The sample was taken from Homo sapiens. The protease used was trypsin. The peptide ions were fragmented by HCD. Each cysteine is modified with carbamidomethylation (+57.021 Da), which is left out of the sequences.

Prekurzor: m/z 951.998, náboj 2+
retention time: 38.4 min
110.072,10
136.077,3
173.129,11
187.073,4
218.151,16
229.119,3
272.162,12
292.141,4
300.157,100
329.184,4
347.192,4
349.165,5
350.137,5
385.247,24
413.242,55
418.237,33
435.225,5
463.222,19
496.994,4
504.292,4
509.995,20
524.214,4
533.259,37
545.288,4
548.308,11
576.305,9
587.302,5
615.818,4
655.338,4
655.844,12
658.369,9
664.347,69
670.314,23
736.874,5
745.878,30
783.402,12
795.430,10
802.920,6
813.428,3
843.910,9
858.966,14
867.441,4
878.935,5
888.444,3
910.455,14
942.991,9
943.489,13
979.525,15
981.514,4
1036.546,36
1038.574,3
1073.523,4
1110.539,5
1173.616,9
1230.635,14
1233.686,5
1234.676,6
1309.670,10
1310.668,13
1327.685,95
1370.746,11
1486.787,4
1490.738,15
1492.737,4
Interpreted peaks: y2 +AK = 218.15; y3 +E = 347.19; y4 +A = 418.24; y5 +N[+0.9840] = 533.26; y6 +H = 670.31; y7 +I = 783.40; y9 +PV = 979.53; y10 +G = 1036.55; y11 +H = 1173.62; y11++ = 587.30; y12 +G = 1230.64; y12++ = 615.82; y13 +P = 1327.69; y13++ = 664.35; y14 +Y = 1490.74; y14++ = 745.88; y16++ +II = 858.97; b2 +AD = 187.07; b3 +I = 300.16; b4 +I = 413.24; b5 +Y = 576.31; b8 +PGH = 867.44; b12 = 1233.69; b13 +H = 1370.75; b17++ = 878.94; y3-H2O = 329.18; y13-H2O = 1309.67; y13-NH3 = 1310.67; y13-NH3++ = 655.84; y14-H2O++ = 736.87; b6-H2O = 655.34; a3 = 272.16; a4 = 385.25; a5 = 548.31; precursor-H2O++ = 942.99; precursor-NH3++ = 943.49; internal-DI = 229.12; internal-PGH = 292.14; internal-PGHG = 349.17; internal-PGHGPV = 545.29; immonium H = 110.07; immonium Y = 136.08
Possible identities:
1. ADIIYPGHGPVIHN[+0.9840]AEAK, probability 99%
PTMs: deamidation on N14
Monoisotopic mass: 1901.9636 Da
Bonds covered: 15 of 17
Source protein: Endoribonuclease LACTB2 (LACTB2, Q53H82)
Organism: Homo sapiens
Neutral mass: 1901.981 Da